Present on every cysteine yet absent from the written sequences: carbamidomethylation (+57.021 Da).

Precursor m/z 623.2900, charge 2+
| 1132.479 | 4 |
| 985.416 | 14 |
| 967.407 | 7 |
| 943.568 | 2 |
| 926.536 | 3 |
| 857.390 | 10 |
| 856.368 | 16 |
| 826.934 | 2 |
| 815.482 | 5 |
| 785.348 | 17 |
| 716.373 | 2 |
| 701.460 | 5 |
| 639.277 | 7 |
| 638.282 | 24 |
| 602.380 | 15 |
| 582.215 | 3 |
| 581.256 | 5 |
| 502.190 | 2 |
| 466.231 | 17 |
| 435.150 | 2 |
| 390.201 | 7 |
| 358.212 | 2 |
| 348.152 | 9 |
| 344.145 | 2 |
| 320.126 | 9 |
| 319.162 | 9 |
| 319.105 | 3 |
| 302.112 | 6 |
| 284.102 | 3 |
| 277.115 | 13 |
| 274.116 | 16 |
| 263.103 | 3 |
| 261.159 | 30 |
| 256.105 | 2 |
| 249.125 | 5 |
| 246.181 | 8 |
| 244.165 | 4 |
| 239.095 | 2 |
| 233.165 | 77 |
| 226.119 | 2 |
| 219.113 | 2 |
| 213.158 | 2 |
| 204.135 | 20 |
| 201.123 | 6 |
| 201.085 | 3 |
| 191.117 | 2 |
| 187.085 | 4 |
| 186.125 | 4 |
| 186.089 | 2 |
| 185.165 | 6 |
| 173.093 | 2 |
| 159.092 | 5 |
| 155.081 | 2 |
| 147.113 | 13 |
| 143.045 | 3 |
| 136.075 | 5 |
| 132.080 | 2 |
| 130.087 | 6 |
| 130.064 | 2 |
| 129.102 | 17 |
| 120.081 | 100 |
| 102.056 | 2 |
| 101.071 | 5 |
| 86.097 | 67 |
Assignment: LFEAFGDFDGK
Posterior probability: 99%
Could also be: none close
Mods: none | Formula: C59H80N12O18 | Theoretical neutral mass: 1244.5714 Da | Bond coverage: 10 of 10 | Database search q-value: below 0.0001 | Organism: Saccharomyces cerevisiae | Neutral mass: 1244.565 Da | Stretches of unproven order: none
Peak labels:
| m/z | ion |
|---|---|
| 120.081 | imm(F) |
| 233.165 | a2 |
| 86.097 | imm(L/I) |
| 261.159 | b2 |
| 638.282 | y6 |
| 204.135 | y2 |
| 466.231 | y4 |
| 129.102 | y1-H2O |
| 785.348 | y7 |
| 856.368 | y8 |
| 985.416 | y9 |
| 147.113 | y1 |
| 319.162 | y3 |
| 320.126 | int(FGD) |
| 348.152 | int(FEA) |
| 967.407 | y9-H2O |
| 390.201 | b3 |
| 130.087 | y1-NH3 |
| 581.256 | y5 |
| 186.125 | y2-H2O |
| 1132.479 | y10 |
| 263.103 | int(DF) |
| 201.085 | int(EA) |
| 102.056 | imm(E) |
| 219.113 | int(AF) |
| 435.150 | int(GDFD) |
| 191.117 | int(AF-CO) |
| 173.093 | int(EA-CO) |

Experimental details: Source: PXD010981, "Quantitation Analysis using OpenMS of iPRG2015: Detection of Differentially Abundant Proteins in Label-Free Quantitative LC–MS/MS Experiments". Sample from Saccharomyces cerevisiae. Experimental condition: strain: S288c (ATCC 204508); material: tryptic digest of whole cells with spiked-in protein digests; spike-in mixture: sample 1. The protein sample was treated with trypsin for digestion. Instrument and fragmentation method: Q Exactive, HCD.